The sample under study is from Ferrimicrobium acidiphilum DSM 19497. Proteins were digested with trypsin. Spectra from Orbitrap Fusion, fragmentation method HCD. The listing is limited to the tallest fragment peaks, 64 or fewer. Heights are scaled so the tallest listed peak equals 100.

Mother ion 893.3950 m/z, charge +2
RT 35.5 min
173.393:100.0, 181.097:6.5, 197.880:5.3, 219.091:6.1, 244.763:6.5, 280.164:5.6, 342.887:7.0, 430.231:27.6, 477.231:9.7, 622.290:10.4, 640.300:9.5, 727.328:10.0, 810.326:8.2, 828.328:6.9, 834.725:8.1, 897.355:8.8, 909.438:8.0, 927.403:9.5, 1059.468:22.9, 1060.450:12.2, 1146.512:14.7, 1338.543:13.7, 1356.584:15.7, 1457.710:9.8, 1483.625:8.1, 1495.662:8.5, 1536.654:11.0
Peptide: FDLTYSPEDNSSPTVN
Confidence: 90%
Modifications: none
Calculated mass: 1784.7741 Da
Intensity explained: 39%
Backbone bonds with an ion: 4 of 15
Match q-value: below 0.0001
Source protein: DUF7507 domain-containing protein (FEAC_09300, A0A0D8FVB6)
Protein positions: 93-108
Termini: one end was not made by the enzyme
Assigned peaks:
430.23  y4
1059.47  y10
1146.51  y11
477.23  b4
640.30  b5
727.33  b6
1356.58  b12
622.29  b5-H2O
1338.54  b12-H2O
1536.65  b14-H2O